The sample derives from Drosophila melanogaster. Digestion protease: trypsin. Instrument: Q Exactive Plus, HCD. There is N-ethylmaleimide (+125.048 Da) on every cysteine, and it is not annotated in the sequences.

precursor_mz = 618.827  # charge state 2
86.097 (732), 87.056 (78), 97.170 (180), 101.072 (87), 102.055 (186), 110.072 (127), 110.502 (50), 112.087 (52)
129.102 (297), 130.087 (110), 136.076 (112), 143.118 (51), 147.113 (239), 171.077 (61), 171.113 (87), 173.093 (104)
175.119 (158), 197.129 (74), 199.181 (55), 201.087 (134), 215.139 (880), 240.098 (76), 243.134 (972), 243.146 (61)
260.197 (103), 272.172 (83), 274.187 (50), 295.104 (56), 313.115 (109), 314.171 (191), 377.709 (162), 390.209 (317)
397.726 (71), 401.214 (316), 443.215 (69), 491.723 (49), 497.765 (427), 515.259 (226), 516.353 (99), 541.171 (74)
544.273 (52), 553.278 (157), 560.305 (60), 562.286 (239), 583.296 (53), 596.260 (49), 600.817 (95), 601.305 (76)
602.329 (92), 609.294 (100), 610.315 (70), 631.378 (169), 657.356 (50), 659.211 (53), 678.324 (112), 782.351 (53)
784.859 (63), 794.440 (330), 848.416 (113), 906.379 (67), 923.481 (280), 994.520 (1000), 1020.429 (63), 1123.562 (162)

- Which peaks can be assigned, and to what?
  y1 (147.113), y2 (260.197), y4 (516.353), y5 (631.378), y6 (794.440), y6²⁺ (397.726), y7 (923.481), y8 (994.520), y8²⁺ (497.765), y9 (1123.562), y9²⁺ (562.286), b2 (243.134), b3 (314.171), b4 (443.215), y1-H2O (129.102), y1-NH3 (130.087), y9-H2O²⁺ (553.278), a2 (215.139), precursor-NH3²⁺ (610.315), internal EA-CO (173.093), internal EA (201.087), immonium L/I (86.097), immonium Q (101.072), immonium E (102.055), immonium Y (136.076)

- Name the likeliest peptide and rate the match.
  1. LEAEYDQKLK	very strong, 99%
Probably mixed in: ESNCYNPER, charge 2, m/z 618.75; its peaks: y1 (175.119), y3 (401.214), y4 (515.259), y5 (678.324), y6 (906.379)